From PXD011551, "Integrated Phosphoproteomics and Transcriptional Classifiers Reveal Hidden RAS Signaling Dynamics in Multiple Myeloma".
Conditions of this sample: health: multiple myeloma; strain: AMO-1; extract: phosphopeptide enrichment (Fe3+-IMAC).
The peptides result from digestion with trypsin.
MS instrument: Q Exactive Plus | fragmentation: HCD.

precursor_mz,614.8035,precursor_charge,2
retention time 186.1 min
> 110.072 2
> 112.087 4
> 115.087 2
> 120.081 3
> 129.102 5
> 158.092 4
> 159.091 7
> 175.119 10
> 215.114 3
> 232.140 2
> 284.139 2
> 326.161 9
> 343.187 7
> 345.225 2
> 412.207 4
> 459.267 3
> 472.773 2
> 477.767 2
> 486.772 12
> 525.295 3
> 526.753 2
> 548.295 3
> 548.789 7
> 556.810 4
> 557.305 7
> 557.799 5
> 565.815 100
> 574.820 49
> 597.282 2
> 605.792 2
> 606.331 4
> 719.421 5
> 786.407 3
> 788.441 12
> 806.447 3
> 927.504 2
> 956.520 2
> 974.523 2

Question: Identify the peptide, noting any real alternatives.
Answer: WRS[Phospho]IFNLGR
Confidence: firm, 99%

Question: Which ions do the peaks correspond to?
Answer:
ion	m/z
y1	175.119
y2	232.140
y3	345.225
y4	459.267
y5	606.331
y6	719.421
b2	343.187
y1-NH3	158.092
y2-NH3	215.114
y7-H3PO4	788.441
y8-H3PO4(2+)	472.773
b2-NH3	326.161
b3-H3PO4	412.207
b4-H3PO4	525.295
b6-H3PO4	786.407
b8-H3PO4	956.520
parent-H3PO4(2+)	565.815
parent-H2O(2+)	605.792
immonium R-NH3	112.087
immonium F	120.081
immonium W	159.091

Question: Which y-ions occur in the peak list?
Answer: y1, y2, y3, y4, y5 and y6.